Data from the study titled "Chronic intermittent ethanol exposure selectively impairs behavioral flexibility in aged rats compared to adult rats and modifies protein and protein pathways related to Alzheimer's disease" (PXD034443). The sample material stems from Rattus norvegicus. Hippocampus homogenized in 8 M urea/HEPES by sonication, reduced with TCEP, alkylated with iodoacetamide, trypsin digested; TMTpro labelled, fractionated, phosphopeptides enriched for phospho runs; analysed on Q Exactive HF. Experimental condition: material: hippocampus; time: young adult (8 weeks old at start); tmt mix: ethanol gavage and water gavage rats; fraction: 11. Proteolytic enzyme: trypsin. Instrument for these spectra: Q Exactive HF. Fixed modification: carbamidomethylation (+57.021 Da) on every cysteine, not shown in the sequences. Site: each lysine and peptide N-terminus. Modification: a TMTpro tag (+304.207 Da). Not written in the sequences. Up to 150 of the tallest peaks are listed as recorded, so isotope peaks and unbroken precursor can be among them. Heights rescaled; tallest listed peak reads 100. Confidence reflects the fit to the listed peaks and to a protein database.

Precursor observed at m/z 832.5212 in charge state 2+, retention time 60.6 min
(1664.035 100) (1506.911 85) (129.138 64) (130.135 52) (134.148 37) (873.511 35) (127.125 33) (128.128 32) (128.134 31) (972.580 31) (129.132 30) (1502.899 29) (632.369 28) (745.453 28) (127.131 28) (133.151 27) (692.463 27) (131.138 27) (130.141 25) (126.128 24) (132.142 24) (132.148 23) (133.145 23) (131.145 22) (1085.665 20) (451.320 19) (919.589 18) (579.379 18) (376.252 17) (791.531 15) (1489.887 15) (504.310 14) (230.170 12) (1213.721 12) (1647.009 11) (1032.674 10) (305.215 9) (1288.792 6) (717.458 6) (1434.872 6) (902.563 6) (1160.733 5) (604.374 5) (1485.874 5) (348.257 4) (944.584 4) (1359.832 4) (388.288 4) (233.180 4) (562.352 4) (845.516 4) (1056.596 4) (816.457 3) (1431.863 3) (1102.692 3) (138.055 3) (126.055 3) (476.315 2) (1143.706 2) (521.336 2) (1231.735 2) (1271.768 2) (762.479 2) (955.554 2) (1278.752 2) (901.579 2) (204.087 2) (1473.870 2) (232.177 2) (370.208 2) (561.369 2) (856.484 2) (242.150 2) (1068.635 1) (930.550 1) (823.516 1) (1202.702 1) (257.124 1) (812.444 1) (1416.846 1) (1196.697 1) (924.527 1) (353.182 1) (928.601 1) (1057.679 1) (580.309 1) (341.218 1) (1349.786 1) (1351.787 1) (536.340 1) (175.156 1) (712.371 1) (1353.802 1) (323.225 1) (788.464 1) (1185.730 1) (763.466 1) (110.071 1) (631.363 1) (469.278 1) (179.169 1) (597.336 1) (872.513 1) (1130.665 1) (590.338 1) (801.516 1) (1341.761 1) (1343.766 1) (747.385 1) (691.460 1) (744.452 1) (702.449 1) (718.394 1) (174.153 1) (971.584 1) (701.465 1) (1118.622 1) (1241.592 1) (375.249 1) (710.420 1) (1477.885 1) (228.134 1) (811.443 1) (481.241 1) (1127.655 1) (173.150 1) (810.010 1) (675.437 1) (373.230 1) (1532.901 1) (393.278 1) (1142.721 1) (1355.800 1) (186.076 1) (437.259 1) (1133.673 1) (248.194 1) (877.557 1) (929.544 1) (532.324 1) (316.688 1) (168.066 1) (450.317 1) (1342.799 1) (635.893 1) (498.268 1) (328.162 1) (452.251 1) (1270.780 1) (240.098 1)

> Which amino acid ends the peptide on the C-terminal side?
The residue is lysine (K).

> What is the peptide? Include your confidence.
{"AQQIQVLQK": 0.99}

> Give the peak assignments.
126.128: reporter ion; 127.125: reporter ion; 127.131: reporter ion; 128.128: reporter ion; 128.134: reporter ion; 129.132: reporter ion; 129.138: reporter ion; 130.135: reporter ion; 130.141: reporter ion; 131.138: reporter ion; 131.145: reporter ion; 132.142: reporter ion; 132.148: reporter ion; 133.145: reporter ion; 133.151: reporter ion; 134.148: reporter ion; 228.134: internal-QV; 242.150: internal-QI; 257.124: internal-QQ; 305.215: cleaved tag; 341.218: internal-IQV; 348.257: a(1); 370.208: internal-QQI; 376.252: b(1); 451.320: y(1); 469.278: internal-QIQV; 476.315: a(2); 498.268: internal-QQIQ; 504.310: b(2); 561.369: y(2)-H2O; 562.352: y(2)-NH3; 579.379: y(2); 604.374: a(3); 632.369: b(3); 675.437: y(3)-NH3; 692.463: y(3); 717.458: a(4); 745.453: b(4); 791.531: y(4); 823.516: p-H2O 2+; 845.516: a(5); 856.484: b(5)-NH3; 873.511: b(5); 902.563: y(5)-NH3; 919.589: y(5); 944.584: a(6); 955.554: b(6)-NH3; 972.580: b(6); 1032.674: y(6); 1068.635: b(7)-NH3; 1085.665: b(7); 1143.706: y(7)-NH3; 1160.733: y(7); 1185.730: a(8); 1196.697: b(8)-NH3; 1213.721: b(8); 1271.768: y(8)-NH3; 1288.792: y(8); 1664.035: p

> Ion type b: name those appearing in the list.
b1, b2, b3, b4, b5, b6, b7 and b8.

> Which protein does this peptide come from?
Fibrinogen alpha chain (Fga, P06399), residues 150 to 158.